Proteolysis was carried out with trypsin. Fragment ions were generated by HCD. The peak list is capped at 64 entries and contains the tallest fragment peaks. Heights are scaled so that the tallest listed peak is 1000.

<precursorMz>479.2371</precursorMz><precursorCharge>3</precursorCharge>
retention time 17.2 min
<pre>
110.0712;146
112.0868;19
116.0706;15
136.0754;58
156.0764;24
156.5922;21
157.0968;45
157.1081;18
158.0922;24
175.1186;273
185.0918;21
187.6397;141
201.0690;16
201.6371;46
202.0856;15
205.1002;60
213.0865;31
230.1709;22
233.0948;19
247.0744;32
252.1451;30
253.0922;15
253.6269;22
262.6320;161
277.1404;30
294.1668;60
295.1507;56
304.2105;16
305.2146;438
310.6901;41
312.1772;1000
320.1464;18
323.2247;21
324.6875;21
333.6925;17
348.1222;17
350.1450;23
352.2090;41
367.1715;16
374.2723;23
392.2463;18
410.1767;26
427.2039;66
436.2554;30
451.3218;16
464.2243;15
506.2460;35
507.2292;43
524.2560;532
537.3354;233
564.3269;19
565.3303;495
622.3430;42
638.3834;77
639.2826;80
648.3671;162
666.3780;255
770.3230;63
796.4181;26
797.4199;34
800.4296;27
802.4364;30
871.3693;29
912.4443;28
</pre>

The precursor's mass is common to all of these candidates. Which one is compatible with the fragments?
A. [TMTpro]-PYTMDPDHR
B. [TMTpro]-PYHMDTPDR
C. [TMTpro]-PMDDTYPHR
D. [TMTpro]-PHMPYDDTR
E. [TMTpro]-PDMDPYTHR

Answer: A

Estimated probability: 99%
Explained peaks: 110.0712 = imm H, 112.0868 = imm R-NH3, 136.0754 = imm Y, 156.5922 = y2++, 157.1081 = y1-H2O, 158.0922 = y1-NH3, 175.1186 = y1, 185.0918 = int DP-CO, 205.1002 = y3-H2O++, 213.0865 = int DP, 233.0948 = int TM, 247.0744 = int MD, 253.0922 = int DH, 253.6269 = y4-H2O++, 262.6320 = y4++, 294.1668 = y2-H2O, 295.1507 = y2-NH3, 305.2146 = cleaved tag, 312.1772 = y2, 320.1464 = y5++, 348.1222 = int TMD, 350.1450 = int PDH, 374.2723 = a1, 410.1767 = y3-NH3, 427.2039 = y3, 506.2460 = y4-H2O, 507.2292 = y4-NH3, 524.2560 = y4, 537.3354 = a2, 565.3303 = b2, 638.3834 = a3, 639.2826 = y5, 648.3671 = b3-H2O, 666.3780 = b3, 770.3230 = y6, 797.4199 = b4, 871.3693 = y7, 912.4443 = b5